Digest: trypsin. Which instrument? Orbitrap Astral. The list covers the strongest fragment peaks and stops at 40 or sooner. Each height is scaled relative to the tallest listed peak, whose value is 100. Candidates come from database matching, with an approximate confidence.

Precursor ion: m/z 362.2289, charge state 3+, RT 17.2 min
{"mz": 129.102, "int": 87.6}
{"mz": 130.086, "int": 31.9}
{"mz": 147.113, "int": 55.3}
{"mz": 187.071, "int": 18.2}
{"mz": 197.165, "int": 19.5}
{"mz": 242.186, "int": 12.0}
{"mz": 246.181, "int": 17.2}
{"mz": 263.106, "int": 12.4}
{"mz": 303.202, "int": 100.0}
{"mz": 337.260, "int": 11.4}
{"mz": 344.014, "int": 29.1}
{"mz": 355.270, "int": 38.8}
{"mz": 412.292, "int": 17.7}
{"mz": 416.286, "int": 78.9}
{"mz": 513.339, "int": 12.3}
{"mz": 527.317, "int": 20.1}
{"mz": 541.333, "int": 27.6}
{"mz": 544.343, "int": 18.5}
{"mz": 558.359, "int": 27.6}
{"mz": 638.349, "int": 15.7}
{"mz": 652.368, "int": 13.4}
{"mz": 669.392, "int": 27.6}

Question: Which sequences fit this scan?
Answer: KIIGEQLGVK
Conf.: 0.99

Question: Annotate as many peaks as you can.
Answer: y1 147.113, y2 246.181, y3 303.202, y4 416.286, y5 544.343, b2 242.186, b3 355.270, b4 412.292, b5 541.333, b6 669.392, y1-H2O 129.102, y1-NH3 130.086, y5-NH3 527.317, b3-H2O 337.260, b6-NH3 652.368, a5 513.339, int GE 187.071

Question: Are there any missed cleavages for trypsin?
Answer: 1 missed: after K1.

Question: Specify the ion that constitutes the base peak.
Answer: m/z 303.202 is labelled y3, which refers to the last 3 residues (GVK), charge 1+.